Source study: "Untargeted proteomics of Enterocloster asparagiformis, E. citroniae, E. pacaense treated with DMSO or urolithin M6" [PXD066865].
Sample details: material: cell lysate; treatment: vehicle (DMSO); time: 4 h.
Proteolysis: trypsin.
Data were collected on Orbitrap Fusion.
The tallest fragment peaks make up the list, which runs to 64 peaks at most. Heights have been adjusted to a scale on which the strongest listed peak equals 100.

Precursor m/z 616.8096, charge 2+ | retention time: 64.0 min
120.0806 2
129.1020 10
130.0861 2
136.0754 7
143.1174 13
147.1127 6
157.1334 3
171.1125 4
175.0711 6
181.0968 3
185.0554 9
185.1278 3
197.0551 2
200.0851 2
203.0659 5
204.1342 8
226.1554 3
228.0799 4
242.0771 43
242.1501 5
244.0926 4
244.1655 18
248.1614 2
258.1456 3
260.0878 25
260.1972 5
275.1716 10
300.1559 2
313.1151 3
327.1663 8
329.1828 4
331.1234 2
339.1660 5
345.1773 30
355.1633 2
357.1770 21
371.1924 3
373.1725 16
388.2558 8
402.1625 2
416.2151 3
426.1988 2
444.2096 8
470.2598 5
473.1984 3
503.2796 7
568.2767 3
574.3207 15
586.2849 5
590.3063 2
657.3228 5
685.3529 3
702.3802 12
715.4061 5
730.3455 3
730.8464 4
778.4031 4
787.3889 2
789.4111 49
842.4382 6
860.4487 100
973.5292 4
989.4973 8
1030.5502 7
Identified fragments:
  129.1020 y1-H2O
  130.0861 y1-NH3
  143.1174 internal GI-CO
  147.1127 y1
  157.1334 internal IA-CO
  171.1125 internal GI
  175.0711 a2
  185.0554 b2-H2O
  185.1278 internal IA
  203.0659 b2
  204.1342 y2
  242.0771 b3-H2O
  242.1501 internal GIA
  258.1456 y3-NH3
  260.0878 b3
  275.1716 y3
  300.1559 internal ADL
  329.1828 internal SGIA
  345.1773 a4
  355.1633 b4-H2O
  357.1770 internal DLAG
  371.1924 internal ADLA
  373.1725 b4
  388.2558 y4
  402.1625 internal SQAD
  416.2151 a5
  426.1988 b5-H2O
  444.2096 b5
  503.2796 y5
  574.3207 y6
  685.3529 y7-NH3
  702.3802 y7
  789.4111 y8
  842.4382 y9-H2O
  860.4487 y9
  973.5292 y10
  1030.5502 y11
Top candidate: DSGIASQADLAGK [almost certain]
Calculated mass: 1231.6044 Da
Precursor error: +0.2 ppm
Matched intensity: 79%
Measured neutral mass: 1231.605 Da
Order taken from the database: D1-S2